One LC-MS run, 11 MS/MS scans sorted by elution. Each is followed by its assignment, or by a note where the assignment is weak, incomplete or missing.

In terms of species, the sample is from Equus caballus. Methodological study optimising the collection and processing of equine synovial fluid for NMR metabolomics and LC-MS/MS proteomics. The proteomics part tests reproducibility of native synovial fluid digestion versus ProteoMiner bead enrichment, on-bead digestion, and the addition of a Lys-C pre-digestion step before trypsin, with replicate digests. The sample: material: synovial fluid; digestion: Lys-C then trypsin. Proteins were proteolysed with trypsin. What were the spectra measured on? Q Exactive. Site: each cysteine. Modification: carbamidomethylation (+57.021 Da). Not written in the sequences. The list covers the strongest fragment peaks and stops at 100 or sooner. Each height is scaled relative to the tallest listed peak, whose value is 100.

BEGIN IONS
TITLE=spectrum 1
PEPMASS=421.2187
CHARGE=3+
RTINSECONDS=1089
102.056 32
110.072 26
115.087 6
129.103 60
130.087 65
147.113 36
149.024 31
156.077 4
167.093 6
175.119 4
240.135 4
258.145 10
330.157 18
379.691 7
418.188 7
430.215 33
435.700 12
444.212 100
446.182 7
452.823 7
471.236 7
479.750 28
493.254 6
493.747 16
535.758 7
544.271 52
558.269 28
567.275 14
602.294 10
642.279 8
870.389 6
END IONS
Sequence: RCEGRVEVEK (prob. 90%)
Chemical formula: C50H88N18O18S; Protein match: CD5 molecule like (CD5L, A0A9L0TP99); Protein's organism: Equus caballus
Peak labels: 102.056 = E immonium; 129.103 = y1-H2O; 130.087 = y1-NH3; 147.113 = y1; 258.145 = y2-H2O; 330.157 = b5++; 379.691 = b6++; 418.188 = a3; 435.700 = b7-NH3++; 444.212 = b7++; 446.182 = b3; 493.747 = b8++; 544.271 = y9-H2O++; 558.269 = b9++; 642.279 = b5-NH3; 870.389 = b7-NH3

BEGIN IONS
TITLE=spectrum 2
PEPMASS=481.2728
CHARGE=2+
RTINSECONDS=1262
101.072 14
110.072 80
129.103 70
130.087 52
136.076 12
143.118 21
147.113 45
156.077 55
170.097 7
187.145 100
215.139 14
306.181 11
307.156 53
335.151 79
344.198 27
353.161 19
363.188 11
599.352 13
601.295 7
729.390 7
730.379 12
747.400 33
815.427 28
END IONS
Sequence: no reliable match

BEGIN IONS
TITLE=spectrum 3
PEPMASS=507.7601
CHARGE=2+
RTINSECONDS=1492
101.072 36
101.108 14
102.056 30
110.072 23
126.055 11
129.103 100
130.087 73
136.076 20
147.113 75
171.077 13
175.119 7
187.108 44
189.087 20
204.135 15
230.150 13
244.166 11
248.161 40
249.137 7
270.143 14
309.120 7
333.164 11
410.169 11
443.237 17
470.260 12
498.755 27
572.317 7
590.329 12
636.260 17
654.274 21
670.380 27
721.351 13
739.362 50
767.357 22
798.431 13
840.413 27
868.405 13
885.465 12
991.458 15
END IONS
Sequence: no peptide assigned

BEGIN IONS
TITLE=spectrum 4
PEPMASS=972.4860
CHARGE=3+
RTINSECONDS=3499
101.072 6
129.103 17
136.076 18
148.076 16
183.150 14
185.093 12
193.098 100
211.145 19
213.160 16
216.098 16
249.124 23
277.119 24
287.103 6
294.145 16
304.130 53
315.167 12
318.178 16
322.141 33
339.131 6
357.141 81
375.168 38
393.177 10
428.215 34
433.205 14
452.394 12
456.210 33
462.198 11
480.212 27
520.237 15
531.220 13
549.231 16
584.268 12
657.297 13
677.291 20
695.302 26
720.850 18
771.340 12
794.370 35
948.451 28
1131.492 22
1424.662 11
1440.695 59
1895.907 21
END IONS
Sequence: unidentified

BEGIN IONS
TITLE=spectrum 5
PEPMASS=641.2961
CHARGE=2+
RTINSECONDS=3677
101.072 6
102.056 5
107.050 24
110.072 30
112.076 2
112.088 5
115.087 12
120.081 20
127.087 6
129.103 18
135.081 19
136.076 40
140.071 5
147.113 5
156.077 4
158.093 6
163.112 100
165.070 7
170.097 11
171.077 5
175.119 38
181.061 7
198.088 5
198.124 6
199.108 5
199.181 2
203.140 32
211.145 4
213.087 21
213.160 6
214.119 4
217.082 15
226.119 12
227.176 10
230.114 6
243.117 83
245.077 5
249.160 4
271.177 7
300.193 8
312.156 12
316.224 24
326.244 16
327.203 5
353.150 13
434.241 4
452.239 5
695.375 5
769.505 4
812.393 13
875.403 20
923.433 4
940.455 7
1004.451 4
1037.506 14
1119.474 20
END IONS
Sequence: no peptide assigned

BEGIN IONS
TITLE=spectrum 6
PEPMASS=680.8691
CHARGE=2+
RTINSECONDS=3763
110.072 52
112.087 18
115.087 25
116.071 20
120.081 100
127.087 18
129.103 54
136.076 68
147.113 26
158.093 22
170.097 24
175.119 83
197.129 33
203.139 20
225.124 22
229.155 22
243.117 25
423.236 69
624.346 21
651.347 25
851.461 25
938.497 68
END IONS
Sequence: [Gln->pyro-Glu]-QLRESLLDTFR (prob. 85%)
Chemical formula: C60H97N17O19; Protein match: Protein AMBP (AMBP, A0A5F5PEG5); Protein's organism: Equus caballus
Peak labels: 112.087 = R-NH3 immonium; 120.081 = F immonium; 158.093 = y1-NH3; 175.119 = y1; 197.129 = a2; 225.124 = b2; 423.236 = y3; 651.347 = y5; 851.461 = y7; 938.497 = b8

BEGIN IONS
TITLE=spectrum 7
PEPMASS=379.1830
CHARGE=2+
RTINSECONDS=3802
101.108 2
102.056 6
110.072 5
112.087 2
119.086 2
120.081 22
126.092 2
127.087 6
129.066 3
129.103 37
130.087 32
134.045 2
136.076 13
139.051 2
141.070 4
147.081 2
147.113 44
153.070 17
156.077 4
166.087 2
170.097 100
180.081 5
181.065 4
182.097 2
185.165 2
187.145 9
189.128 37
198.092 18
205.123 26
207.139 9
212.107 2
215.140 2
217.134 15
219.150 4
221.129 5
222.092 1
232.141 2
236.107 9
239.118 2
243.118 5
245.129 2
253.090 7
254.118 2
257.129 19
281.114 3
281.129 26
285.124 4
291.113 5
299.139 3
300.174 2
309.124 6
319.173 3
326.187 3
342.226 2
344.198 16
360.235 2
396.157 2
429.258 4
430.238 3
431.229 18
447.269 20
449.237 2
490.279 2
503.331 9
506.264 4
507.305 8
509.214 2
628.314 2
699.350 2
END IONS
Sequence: no reliable match

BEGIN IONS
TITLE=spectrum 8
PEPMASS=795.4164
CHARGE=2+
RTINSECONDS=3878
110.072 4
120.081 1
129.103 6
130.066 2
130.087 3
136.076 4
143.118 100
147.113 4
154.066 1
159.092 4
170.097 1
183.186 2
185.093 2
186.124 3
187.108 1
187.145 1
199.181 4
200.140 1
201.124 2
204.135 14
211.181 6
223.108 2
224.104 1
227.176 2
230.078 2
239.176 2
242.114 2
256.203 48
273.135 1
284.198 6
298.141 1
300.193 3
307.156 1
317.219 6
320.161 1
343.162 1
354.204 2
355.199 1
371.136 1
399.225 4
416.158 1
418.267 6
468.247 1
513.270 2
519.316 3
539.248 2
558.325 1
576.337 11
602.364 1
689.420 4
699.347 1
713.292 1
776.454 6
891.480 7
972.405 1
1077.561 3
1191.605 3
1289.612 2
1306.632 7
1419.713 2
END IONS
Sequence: unknown

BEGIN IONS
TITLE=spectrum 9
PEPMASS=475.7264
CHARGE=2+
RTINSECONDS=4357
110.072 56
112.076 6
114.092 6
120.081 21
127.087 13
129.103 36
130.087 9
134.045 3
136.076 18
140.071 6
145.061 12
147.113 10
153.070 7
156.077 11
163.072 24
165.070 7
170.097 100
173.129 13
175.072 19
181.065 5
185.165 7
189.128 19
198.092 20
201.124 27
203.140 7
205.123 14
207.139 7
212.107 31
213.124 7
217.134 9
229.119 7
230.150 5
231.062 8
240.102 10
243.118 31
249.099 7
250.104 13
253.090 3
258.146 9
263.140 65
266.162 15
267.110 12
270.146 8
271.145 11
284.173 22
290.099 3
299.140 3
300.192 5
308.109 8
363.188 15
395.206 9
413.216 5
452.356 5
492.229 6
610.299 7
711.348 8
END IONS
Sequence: KENSESEK (prob. 70%)
Peak labels: 129.103 = y1-H2O; 130.087 = y1-NH3; 147.113 = y1; 230.150 = a2; 258.146 = b2; 363.188 = y3; 492.229 = y4

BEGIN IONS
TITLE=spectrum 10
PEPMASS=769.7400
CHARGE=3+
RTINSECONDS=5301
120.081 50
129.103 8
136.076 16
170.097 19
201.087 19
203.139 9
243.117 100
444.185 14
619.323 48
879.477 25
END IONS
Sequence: AELEEIAFDPTLVFIPAEFR (prob. 60%)
Peak labels: 120.081 = F immonium; 201.087 = b2; 619.323 = y5; 879.477 = y7

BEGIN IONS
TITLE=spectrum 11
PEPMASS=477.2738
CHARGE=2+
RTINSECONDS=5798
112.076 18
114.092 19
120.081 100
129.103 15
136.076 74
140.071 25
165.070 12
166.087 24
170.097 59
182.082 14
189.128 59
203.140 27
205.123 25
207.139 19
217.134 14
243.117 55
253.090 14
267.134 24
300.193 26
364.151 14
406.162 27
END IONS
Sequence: not identified